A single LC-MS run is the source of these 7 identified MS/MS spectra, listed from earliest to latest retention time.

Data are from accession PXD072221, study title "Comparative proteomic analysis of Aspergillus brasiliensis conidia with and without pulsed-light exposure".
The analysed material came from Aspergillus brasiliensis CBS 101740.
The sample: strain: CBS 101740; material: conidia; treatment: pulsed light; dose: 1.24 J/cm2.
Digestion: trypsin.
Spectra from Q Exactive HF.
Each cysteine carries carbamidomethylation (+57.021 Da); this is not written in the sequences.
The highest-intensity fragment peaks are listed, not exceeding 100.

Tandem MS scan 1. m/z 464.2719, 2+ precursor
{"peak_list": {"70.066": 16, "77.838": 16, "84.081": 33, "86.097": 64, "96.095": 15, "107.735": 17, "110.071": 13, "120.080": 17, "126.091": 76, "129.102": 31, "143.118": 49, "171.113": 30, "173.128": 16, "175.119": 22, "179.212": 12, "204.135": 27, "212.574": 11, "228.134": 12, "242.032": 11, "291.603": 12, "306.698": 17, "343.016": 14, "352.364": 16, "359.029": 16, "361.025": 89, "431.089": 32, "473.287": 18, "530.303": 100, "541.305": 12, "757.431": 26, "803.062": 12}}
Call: AVGAGVGVAAR
Match confidence: 90%
Mass error: -0.6 ppm; Explained intensity: 18%; From protein: Uncharacterized protein (ASPBRDRAFT_141331, A0A1L9V159)
Fragment ions: 143.118 [a2], 171.113 [b2], 175.119 [y1], 228.134 [b3], 473.287 [y5], 757.431 [y9]

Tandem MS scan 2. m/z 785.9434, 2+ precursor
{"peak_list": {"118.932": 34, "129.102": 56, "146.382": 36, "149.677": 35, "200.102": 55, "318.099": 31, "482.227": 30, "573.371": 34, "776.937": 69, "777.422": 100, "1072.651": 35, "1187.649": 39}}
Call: QALADLEEKGQIKK
Match confidence: 90%
Mass error: -0.2 ppm; Explained intensity: 75%; From protein: 40S ribosomal protein S25 (ASPBRDRAFT_39634, A0A1L9US89)
Fragment ions: 129.102 [y1-H2O], 200.102 [b2], 482.227 [b5-NH3], 573.371 [y5], 776.937 [p-H2O++], 777.422 [p-NH3++], 1072.651 [y9], 1187.649 [y10]

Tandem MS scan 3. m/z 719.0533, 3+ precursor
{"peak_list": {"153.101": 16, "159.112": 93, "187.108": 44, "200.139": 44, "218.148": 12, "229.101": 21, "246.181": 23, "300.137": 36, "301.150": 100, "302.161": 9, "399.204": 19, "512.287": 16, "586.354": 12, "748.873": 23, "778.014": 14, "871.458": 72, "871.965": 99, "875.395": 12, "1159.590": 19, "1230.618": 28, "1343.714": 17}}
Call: SVNIPMAVLASKDENPKDVK
Match confidence: 90%
Mass error: +1.2 ppm; Explained intensity: 82%; From protein: Dienelactone hydrolase domain-containing protein (ASPBRDRAFT_45203, A0A1L9UE08)
Fragment ions: 159.112 [a2], 187.108 [b2], 229.101 [internal PM], 246.181 [y2], 300.137 [internal PMA], 301.150 [b3], 399.204 [internal PMAV], 512.287 [internal PMAVL], 586.354 [y5], 871.458 [y16++], 871.965 [y16++ isotope], 1159.590 [y10], 1230.618 [y11], 1343.714 [y12]

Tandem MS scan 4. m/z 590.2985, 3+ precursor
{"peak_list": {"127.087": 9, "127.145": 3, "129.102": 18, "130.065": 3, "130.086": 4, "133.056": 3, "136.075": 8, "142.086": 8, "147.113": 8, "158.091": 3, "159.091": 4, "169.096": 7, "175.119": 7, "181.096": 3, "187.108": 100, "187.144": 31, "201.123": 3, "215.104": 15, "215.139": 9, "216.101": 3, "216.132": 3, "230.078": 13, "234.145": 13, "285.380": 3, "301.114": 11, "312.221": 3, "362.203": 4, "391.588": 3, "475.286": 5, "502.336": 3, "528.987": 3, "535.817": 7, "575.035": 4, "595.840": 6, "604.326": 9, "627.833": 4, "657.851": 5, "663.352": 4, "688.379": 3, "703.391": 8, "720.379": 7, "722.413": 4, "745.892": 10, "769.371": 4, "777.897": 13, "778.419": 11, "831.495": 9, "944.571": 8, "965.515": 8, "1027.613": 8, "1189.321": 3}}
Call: DVDNAYM(+15.99)IKVELQSK
Match confidence: 99%
Mass error: +1.3 ppm; Explained intensity: 66%; From protein: Keratin, type II cytoskeletal 2 epidermal (KRT2, P35908)
Fragment ions: 129.102 [y1-H2O], 130.086 [y1-NH3], 136.075 [Imm-Y], 147.113 [y1], 187.108 [a2], 215.104 [b2], 216.132 [y2-H2O], 230.078 [internal DN], 234.145 [y2], 301.114 [internal DNA], 362.203 [y3], 475.286 [y4], 595.840 [y10-CH4SO++], 604.326 [y5], 627.833 [y10++], 663.352 [y11++], 688.379 [y12-CH4SO++], 703.391 [y6], 720.379 [y12++], 745.892 [y13-CH4SO++], 769.371 [y13-NH3++], 777.897 [y13++], 831.495 [y7], 944.571 [y8], 1027.613 [y9-CH4SO]

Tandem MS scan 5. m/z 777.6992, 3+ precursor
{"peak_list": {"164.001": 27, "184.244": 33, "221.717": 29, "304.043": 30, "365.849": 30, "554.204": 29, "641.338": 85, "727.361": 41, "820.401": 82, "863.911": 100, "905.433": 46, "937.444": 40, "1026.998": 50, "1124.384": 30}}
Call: QSELM(+15.99)SWGDNFYRVPQTTR
Match confidence: 90%
Mass error: +0.3 ppm; Explained intensity: 47%; From protein: Cholesterol oxidase (ASPBRDRAFT_204420, A0A1L9URA2)
Fragment ions: 641.338 [y10++], 727.361 [y12++], 820.401 [y13++], 863.911 [y14++]

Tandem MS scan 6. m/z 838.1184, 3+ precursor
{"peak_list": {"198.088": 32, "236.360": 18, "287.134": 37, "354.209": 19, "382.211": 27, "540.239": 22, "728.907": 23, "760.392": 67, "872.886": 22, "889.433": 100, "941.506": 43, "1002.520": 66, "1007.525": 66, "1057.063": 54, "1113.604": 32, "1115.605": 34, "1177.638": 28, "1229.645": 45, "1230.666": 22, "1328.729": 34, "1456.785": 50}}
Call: GTGALVDQNTVKVNLLEGGEQTLR
Match confidence: 90%
Mass error: +1.6 ppm; Explained intensity: 78%; From protein: Dihydrolipoyl dehydrogenase (ASPBRDRAFT_195411, A0A1L9UMB4)
Fragment ions: 198.088 [b3-H2O], 287.134 [b4], 382.211 [b5-H2O], 728.907 [y13++], 760.392 [y7], 889.433 [y8], 941.506 [y17-NH3++], 1002.520 [y9], 1007.525 [y18++], 1057.063 [y19++], 1113.604 [y20++], 1115.605 [y10], 1177.638 [y22++], 1229.645 [y11]

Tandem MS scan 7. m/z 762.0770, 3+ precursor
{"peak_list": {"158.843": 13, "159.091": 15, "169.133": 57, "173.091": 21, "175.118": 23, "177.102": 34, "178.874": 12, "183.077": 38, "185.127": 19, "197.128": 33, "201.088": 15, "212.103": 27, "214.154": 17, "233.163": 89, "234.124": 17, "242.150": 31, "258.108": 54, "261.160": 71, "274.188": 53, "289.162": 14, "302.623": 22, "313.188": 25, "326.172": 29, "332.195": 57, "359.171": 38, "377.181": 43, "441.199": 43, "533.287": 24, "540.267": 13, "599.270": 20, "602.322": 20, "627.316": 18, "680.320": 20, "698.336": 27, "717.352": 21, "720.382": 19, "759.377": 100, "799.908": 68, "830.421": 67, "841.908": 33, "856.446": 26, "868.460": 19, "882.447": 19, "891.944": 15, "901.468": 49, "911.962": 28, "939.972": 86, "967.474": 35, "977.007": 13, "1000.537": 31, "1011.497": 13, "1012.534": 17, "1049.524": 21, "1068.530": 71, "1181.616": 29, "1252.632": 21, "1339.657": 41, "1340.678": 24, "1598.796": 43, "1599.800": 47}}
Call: IFALQIPDEEKVAIDVNDVR
Match confidence: 99%
Mass error: -0.8 ppm; Explained intensity: 40%; From protein: tRNA-binding domain-containing protein (ASPBRDRAFT_48399, A0A1L9U5C9)
Fragment ions: 175.118 [y1], 233.163 [a2], 261.160 [b2], 274.188 [y2], 313.188 [internal ALQ], 326.172 [internal IPD], 332.195 [b3], 602.322 [y5], 698.336 [internal PDEEKV], 717.352 [y6], 799.908 [y14++], 830.421 [y7], 856.446 [y15++], 901.468 [y8], 911.962 [y16-NH3++], 977.007 [y17++], 1000.537 [y9], 1012.534 [y18++], 1598.796 [y14], 1599.800 [y14 isotope]